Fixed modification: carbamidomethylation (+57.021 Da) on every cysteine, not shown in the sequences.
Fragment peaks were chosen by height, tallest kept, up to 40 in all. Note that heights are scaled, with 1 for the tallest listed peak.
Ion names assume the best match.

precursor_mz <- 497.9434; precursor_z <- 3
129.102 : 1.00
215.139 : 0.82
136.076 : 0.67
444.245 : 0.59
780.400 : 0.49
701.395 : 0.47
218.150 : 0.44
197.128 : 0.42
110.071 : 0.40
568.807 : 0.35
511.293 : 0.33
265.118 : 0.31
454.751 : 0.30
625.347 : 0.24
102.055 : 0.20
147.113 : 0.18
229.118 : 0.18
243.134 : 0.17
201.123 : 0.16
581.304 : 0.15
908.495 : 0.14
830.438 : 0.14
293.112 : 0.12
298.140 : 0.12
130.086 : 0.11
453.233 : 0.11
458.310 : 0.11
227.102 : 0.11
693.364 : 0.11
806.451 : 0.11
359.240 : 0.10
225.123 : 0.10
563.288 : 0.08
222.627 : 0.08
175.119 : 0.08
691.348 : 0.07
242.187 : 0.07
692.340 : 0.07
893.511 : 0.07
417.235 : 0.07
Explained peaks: 147.113 (y1+); 218.150 (y2+); 444.245 (y4+); 222.627 (y4++); 581.304 (y5+); 780.400 (y7+); 908.495 (y8+); 454.751 (y8++); 511.293 (y9++); 568.807 (y10++); 625.347 (y11++); 417.235 (y11+++); 243.134 (b2+); 129.102 (y1-H2O+); 130.086 (y1-NH3+); 201.123 (y2-NH3+); 563.288 (y5-H2O+); 691.348 (y6-H2O+); 692.340 (y6-NH3+); 225.123 (b2-H2O+); 453.233 (b4-H2O+); 893.511 (b8-H2O+); 102.055 (a1+); 215.139 (a2+); 227.102 (internal PE); 229.118 (internal LD); 242.187 (internal LK); 298.140 (internal PEA); 110.071 (H immonium)
Possible identities: {"ELLDLKAQHPEAK": "near certain, 99%"}
Chemical formula: C66H110N18O21
Calculated monoisotopic mass: 1490.8093 Da
Error: -0.6 ppm
Backbone bonds with an ion: 9 of 12
Observed mass: 1490.808 Da
Probable co-eluting peptide: YENEVALR (2+, m/z 497.25): 175.119 (y1+); 293.112 (b2+); 359.240 (y3+); 458.310 (y4+); 701.395 (y6+); 830.438 (y7+)

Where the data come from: Proteolysis: trypsin. Instrument for these spectra: Orbitrap Exploris 480.